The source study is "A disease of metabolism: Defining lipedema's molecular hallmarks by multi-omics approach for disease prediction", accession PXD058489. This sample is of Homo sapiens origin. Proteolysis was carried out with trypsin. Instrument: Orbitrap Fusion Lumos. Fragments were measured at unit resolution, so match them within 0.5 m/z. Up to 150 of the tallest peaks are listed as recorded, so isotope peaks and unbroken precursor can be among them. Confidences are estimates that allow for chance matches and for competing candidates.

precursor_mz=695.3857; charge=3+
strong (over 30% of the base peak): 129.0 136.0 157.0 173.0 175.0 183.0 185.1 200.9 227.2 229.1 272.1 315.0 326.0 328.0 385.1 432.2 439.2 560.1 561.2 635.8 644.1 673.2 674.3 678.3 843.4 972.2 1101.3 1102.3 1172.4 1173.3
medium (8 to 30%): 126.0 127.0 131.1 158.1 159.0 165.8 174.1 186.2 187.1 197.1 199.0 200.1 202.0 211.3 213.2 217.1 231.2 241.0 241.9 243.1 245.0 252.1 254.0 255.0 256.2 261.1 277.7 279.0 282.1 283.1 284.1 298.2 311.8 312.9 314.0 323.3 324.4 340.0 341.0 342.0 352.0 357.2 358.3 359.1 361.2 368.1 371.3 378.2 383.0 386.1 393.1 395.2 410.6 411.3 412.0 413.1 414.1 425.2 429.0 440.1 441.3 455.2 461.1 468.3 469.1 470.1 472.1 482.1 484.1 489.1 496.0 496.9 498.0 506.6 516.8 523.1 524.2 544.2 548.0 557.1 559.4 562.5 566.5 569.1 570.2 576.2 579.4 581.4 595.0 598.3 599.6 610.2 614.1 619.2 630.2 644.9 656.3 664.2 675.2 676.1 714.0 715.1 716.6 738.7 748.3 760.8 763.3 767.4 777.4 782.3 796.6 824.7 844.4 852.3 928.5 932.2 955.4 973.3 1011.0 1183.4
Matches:
1) GVDLVLNSLAEEK[Carbamyl]LQASVR (prob. 0.90)
Mods: carbamylation on K13
Chemical formula: C89H154N26O31
Mass error: +3.8 ppm
Matched intensity: 18%
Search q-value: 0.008
Protein: Fatty acid synthase (FASN, P49327)
Position in protein: 1740-1758
Species: Homo sapiens
Stretches of unproven order: G1-V2, L6-S8, A10-K13, S17-V18
Peak assignments:
y1 175.0
y3 361.2
y4 432.2
y5 560.1
y6 673.2
y10 1173.3
y11 2+ 644.1
b2 157.0
b3 272.1
b4 385.1
b5 484.1
a2 129.0